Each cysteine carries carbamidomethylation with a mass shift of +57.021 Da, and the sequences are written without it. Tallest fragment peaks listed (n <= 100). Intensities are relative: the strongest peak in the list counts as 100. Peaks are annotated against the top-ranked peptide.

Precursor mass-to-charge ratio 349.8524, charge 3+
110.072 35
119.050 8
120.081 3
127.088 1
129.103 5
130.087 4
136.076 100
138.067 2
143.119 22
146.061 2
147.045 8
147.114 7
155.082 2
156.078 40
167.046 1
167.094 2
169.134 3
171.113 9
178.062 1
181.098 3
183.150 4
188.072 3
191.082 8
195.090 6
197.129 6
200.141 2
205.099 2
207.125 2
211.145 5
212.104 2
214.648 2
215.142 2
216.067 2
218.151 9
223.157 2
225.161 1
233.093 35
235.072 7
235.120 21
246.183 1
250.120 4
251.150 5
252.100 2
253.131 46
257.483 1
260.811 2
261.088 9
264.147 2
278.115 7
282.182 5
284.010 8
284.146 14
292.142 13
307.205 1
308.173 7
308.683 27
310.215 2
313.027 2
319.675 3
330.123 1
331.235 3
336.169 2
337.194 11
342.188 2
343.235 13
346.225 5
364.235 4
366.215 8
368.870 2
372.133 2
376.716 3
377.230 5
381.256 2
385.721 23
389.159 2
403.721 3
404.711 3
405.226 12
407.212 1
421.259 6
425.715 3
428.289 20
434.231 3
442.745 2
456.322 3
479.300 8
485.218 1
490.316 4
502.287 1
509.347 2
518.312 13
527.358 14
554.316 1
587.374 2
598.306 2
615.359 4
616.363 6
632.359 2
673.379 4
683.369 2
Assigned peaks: 156.078: y1 | 253.131: y2 | 366.215: y3 | 479.300: y4 | 616.363: y5 | 308.683: y5²⁺ | 673.379: y6 | 337.194: y6²⁺ | 385.721: y7²⁺ | 257.483: y7³⁺ | 442.745: y8²⁺ | 278.115: b2 | 138.067: y1-H2O | 235.120: y2-H2O | 434.231: y8-NH3²⁺ | 261.088: b2-NH3 | 250.120: a2 | 127.088: internal-PG-CO | 155.082: internal-PG | 167.094: internal-GH-CO | 183.150: internal-LP-CO | 195.090: internal-GH | 211.145: internal-LP | 212.104: internal-NP | 223.157: internal-HL-CO | 251.150: internal-HL | 292.142: internal-PGH | 308.173: internal-GHL | 364.235: internal-HLL | 405.226: internal-PGHL | 421.259: internal-GHLL | 518.312: internal-PGHLL | 110.072: imm. H | 136.076: imm. Y
Candidate: YNPGHLLPH
Match probability: 0.99
Other candidates: none found
Modified residues: none
Theoretical neutral mass: 1046.5298 Da
Error: +5.3 ppm
Explained intensity: 59%
Protein: Plasma alpha-L-fucosidase (FUCA2, Q9BTY2)
Location: 281-289
Precursor neutral mass: 1046.535 Da

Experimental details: Organism: Homo sapiens. Method used for fragmentation: HCD.